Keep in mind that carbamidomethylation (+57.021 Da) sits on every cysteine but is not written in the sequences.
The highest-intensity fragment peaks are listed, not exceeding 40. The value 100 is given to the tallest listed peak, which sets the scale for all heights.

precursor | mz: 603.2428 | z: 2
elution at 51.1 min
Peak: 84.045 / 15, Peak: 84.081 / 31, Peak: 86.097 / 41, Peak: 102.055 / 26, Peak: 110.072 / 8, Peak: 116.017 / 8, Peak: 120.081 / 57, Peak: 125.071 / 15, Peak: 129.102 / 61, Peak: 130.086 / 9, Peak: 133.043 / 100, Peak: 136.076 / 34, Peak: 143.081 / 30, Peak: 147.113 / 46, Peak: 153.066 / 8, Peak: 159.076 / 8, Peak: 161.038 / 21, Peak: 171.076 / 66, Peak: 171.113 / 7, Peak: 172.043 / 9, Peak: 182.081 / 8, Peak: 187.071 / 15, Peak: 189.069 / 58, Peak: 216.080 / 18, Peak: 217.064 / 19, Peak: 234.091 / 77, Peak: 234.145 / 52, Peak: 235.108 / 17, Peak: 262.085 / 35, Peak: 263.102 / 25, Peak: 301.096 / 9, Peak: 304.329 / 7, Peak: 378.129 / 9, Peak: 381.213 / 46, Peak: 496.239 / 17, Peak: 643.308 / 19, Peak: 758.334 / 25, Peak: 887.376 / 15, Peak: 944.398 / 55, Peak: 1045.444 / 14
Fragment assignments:
mz,ion
147.113,y1 +K
234.145,y2 +S
381.213,y3 +F
496.239,y4 +D
643.308,y5 +F
758.334,y6 +D
887.376,y7 +E
944.398,y8 +G
1045.444,y9 +T
262.085,b2 +CT
129.102,y1-H2O
130.086,y1-NH3
301.096,b3-H2O
133.043,a1
234.091,a2
159.076,internal TG
187.071,internal GE
235.108,internal FS
263.102,internal DF
378.129,internal DFD
84.045,E-H2O immonium
84.081,K-NH3 immonium
102.055,E immonium
120.081,F immonium
Match: CTGEDFDFSK
Confidence: secure
Monoisotopic mass: 1204.4707 Da
Error: +0.3 ppm
Bond coverage: 9 of 9
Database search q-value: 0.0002
Neutral mass: 1204.471 Da

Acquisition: The protease used was trypsin. The instrument was Q Exactive.